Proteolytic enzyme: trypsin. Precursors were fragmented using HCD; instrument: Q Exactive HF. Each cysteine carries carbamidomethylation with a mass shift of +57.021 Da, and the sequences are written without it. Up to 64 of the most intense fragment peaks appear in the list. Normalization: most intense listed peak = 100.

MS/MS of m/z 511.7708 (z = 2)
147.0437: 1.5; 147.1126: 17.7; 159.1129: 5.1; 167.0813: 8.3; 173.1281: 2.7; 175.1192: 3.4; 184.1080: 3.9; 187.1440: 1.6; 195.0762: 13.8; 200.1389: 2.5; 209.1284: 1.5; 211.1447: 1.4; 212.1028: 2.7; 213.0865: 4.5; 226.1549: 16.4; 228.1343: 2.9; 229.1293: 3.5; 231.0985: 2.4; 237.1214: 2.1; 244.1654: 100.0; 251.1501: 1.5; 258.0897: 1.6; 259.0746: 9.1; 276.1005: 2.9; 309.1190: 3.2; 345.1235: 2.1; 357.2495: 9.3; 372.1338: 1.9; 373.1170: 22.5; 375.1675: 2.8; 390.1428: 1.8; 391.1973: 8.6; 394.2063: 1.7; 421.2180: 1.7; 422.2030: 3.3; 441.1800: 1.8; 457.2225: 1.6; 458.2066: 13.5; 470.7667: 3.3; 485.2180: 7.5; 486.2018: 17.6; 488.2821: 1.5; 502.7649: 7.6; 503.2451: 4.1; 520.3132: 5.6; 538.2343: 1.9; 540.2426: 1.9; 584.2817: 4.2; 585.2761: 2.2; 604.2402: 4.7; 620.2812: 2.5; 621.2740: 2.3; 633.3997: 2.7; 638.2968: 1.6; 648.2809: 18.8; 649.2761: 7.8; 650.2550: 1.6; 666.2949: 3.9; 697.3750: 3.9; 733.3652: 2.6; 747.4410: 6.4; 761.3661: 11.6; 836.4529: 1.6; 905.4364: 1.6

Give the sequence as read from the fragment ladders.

In neutral form, the 2+ precursor at m/z 511.7708 has a mass of 1021.527 Da.

From the C-terminus, the y series, with water plus one proton (19.018) as its origin:
y1 147.1126: +128.0948 = K
y2 244.1654: +97.0528 = P
y3 357.2495: +113.0841 = L/I
y4 520.3132: +163.0637 = Y
y5 633.3997: +113.0865 = L/I
y6 747.4410: +114.0413 = N
Interval from the last y ion to the full peptide (MH+): 275.09 = a gap that may be M(+15.99) + Q (this step gives no order)

Start at 1.007 (a proton) and follow the b series from the N-terminus:
b2 276.1005: +275.0932 = a gap that may be M(+15.99) + Q (this step gives no order)
b3 390.1428: +114.0423 = N
b5 666.2949: +276.1521 = a gap that may be L/I + Y (this step gives no order)
Step from the last b ion to MH+ less water: 338.23 = a gap that this step does not resolve

What the steps support is [275.0932]NLYLPK; they leave the rest open. Any L could be I.

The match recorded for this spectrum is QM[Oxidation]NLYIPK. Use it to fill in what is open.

Gap 275.0932 -> QM[Oxidation] (275.094)
Its calculated mass is 1021.527 Da, and the precursor gives 1021.527.

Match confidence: 0.99
What each peak is: 147.1126 y1, 244.1654 y2, 357.2495 y3, 520.3132 y4, 633.3997 y5, 747.4410 y6, 276.1005 b2, 390.1428 b3, 666.2949 b5, 226.1549 y2-H2O, 212.1028 b2-CH4SO, 258.0897 b2-H2O, 259.0746 b2-NH3, 372.1338 b3-H2O, 373.1170 b3-NH3, 485.2180 b4-H2O, 486.2018 b4-NH3, 648.2809 b5-H2O, 761.3661 b6-H2O, 638.2968 a5, 502.7649 parent-H2O++, 200.1389 NL-CO internal, 211.1447 IP internal, 228.1343 NL internal, 375.1675 M[Oxidation]NL internal, 391.1973 NLY internal, 538.2343 M[Oxidation]NLY internal